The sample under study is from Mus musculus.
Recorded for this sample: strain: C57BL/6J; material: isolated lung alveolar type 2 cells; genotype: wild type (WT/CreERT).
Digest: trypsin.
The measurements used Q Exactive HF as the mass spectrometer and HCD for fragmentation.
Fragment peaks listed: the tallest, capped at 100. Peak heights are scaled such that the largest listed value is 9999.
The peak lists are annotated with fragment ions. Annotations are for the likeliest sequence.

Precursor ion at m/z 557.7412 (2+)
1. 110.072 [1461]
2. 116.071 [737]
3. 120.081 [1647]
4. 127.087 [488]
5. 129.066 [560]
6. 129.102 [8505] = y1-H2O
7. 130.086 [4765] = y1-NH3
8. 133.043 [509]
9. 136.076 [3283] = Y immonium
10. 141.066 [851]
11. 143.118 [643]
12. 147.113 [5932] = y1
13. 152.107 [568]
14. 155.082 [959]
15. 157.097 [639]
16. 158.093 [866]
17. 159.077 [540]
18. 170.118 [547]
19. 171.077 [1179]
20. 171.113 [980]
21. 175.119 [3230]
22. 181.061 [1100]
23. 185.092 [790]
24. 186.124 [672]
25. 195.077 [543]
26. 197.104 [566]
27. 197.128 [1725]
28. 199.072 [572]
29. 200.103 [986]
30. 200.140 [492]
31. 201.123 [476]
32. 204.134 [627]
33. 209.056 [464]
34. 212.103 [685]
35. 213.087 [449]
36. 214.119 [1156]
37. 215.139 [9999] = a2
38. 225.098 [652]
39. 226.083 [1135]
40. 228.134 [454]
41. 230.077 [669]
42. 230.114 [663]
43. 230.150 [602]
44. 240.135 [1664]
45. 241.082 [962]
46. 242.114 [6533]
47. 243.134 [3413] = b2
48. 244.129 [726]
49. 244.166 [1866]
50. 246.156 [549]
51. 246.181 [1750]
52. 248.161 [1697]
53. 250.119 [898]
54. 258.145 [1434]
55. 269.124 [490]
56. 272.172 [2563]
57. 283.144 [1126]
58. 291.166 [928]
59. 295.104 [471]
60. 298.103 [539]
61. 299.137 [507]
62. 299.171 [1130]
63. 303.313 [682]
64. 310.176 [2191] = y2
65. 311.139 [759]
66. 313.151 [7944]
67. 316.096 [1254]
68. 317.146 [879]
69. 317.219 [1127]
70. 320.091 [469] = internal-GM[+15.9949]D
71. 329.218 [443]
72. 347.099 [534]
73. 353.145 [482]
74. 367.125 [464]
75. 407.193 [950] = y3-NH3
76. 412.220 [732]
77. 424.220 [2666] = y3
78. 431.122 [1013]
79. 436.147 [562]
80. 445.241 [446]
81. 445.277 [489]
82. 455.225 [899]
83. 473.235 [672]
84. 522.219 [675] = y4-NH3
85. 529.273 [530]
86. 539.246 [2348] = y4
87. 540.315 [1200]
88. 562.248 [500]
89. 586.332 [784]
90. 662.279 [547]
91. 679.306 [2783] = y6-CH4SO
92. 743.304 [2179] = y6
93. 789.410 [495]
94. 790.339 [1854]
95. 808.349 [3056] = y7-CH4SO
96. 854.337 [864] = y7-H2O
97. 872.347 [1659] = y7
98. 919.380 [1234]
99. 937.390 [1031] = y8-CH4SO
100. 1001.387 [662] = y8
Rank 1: LEEGM[+15.9949]DNYK
Certainty: very strong
Chemical formula: C46H71N11O19S | Mass error: +2.7 ppm | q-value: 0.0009 | Stretches of unproven order: G4-M5